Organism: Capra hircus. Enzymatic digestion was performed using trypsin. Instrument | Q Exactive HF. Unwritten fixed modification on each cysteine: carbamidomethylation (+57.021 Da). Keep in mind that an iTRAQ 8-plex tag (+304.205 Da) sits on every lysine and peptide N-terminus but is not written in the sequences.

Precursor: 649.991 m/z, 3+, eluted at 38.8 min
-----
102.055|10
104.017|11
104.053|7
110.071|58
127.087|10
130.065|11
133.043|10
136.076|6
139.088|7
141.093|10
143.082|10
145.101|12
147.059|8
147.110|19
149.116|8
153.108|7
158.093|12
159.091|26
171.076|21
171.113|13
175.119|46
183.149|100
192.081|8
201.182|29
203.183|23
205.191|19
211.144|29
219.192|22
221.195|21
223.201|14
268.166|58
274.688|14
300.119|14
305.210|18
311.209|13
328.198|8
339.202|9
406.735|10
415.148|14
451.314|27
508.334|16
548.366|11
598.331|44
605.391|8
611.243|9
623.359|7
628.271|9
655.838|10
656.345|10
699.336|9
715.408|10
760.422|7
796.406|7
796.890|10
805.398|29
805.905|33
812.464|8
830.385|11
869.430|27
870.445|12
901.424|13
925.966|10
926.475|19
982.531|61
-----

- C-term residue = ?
  K = lysine.

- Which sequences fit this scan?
  * FSCMAWTHDGK (almost certain)

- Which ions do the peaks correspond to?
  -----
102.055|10 n/a
104.017|11 n/a
104.053|7 Imm-M
110.071|58 Imm-H
127.087|10 n/a
130.065|11 n/a
133.043|10 Imm-C(cam)
136.076|6 n/a
139.088|7 n/a
141.093|10 n/a
143.082|10 n/a
145.101|12 n/a
147.059|8 n/a
147.110|19 n/a
149.116|8 n/a
153.108|7 n/a
158.093|12 n/a
159.091|26 Imm-W
171.076|21 n/a
171.113|13 n/a
175.119|46 n/a
183.149|100 n/a
192.081|8 n/a
201.182|29 n/a
203.183|23 n/a
205.191|19 n/a
211.144|29 n/a
219.192|22 n/a
221.195|21 n/a
223.201|14 n/a
268.166|58 n/a
274.688|14 n/a
300.119|14 n/a
305.210|18 cleaved tag
311.209|13 n/a
328.198|8 n/a
339.202|9 n/a
406.735|10 n/a
415.148|14 n/a
451.314|27 y1
508.334|16 y2
548.366|11 n/a
598.331|44 n/a
605.391|8 n/a
611.243|9 n/a
623.359|7 y3
628.271|9 n/a
655.838|10 n/a
656.345|10 n/a
699.336|9 b3
715.408|10 n/a
760.422|7 y4
796.406|7 n/a
796.890|10 n/a
805.398|29 n/a
805.905|33 n/a
812.464|8 n/a
830.385|11 b4
869.430|27 n/a
870.445|12 n/a
901.424|13 b5
925.966|10 n/a
926.475|19 n/a
982.531|61 n/a
-----